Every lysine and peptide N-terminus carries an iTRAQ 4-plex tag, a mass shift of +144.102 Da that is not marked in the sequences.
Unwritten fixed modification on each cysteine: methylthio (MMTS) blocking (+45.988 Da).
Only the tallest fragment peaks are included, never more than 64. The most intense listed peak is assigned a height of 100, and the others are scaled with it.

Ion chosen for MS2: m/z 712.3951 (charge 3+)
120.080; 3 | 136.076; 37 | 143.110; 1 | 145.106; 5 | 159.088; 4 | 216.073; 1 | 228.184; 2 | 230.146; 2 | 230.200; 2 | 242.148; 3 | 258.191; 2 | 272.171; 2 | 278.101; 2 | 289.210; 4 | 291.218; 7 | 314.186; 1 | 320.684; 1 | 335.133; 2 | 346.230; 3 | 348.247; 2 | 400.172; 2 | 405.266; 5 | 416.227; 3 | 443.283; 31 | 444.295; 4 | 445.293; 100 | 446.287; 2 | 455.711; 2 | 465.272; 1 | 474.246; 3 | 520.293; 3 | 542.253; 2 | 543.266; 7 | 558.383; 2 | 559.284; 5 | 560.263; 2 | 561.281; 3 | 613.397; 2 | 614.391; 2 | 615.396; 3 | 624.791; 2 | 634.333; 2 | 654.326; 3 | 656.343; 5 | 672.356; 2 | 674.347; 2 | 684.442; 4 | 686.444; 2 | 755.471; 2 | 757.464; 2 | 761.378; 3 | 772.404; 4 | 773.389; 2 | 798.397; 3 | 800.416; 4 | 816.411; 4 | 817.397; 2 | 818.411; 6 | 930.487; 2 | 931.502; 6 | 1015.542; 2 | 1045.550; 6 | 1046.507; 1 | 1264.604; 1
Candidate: SNAGSISGINYGLAAGLPGK, probability 99%
Calculated monoisotopic mass: 2134.1626 Da
Matched intensity: 57%
Bond coverage: 13 of 19
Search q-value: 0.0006
Protein match: Non-specific lipid-transfer protein (COLO4_16373, A0A1R3JHT2)
Residues: 79-98
Taxon: Corchorus olitorius
Neutral mass: 2134.163 Da
Fragment annotation: {"imm Y": 136.076, "y1+": 291.218, "y3+": 445.293, "b4+": 474.246, "b5-H2O+": 543.266, "y4+": 558.383, "b5+": 561.281, "y5+": 615.396, "b6-H2O+": 656.343, "b6+": 674.347, "y6+": 686.444, "y7+": 757.464, "b7+": 761.378, "b8-H2O+": 800.416, "b8+": 818.411, "b9+": 931.502, "b10+": 1045.550}

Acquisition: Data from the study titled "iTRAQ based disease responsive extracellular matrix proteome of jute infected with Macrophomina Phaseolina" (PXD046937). Species: Corchorus olitorius. Recorded for this sample: run type: fraction series; material: seedling extracellular matrix; extract: CaCl2-extracted cell wall proteins; itraq mix: uninfected control (114), Macrophomina phaseolina infected 24 h (115), 48 h (116), 96 h (117); fraction: SCX fraction 1. Protease for the digest: trypsin. MS/MS acquired on TripleTOF 6600.